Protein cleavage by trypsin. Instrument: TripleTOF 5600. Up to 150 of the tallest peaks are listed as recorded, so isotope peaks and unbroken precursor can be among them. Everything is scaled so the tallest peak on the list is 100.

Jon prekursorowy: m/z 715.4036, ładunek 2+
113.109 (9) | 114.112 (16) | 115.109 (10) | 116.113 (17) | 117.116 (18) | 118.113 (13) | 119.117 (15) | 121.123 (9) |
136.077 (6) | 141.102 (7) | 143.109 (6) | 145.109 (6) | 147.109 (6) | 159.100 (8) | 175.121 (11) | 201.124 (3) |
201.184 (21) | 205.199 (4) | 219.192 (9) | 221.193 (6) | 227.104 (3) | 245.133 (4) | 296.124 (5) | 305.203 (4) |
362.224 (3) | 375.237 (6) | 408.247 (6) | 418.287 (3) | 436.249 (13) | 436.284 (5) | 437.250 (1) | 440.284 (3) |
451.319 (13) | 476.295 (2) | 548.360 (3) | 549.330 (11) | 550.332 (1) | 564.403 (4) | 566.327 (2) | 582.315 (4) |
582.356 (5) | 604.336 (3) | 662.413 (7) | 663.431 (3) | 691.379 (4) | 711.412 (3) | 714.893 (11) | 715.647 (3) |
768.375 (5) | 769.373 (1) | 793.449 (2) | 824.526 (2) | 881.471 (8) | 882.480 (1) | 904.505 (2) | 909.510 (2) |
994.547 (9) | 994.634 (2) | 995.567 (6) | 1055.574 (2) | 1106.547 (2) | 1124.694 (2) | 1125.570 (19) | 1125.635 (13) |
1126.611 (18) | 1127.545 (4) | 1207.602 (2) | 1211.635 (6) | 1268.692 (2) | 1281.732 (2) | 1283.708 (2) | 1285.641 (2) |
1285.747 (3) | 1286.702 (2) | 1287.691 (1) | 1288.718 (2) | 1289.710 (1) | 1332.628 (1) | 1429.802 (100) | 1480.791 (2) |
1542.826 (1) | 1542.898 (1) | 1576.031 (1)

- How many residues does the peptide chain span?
  The peptide has 9 residues.

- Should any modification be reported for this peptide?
  Yes (an iTRAQ 8-plex tag on the N-terminus).

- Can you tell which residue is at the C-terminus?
  It is arginine (R).

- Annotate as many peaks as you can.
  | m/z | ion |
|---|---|
| 175.12 | y1 +R |
| 375.24 | y3 +VT |
| 768.38 | y6 +YTE |
| 881.47 | y7 +L |
| 994.55 | y8 +L |
| 436.25 | b1 +(+304.21)-M |
| 549.33 | b2 +L |
| 662.41 | b3 +L |
| 1055.57 | b6 +YTE |
| 408.25 | a1 |
| 136.08 | imm Y |
| 113.11 | reporter |
| 114.11 | reporter |
| 115.11 | reporter |
| 116.11 | reporter |
| 117.12 | reporter |
| 118.11 | reporter |
| 119.12 | reporter |
| 437.25 | b1 isotope |
| 550.33 | b2 isotope |
| 769.37 | y6 isotope |
| 882.48 | y7 isotope |

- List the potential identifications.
  (+304.21)-MLLYTEVTR - confident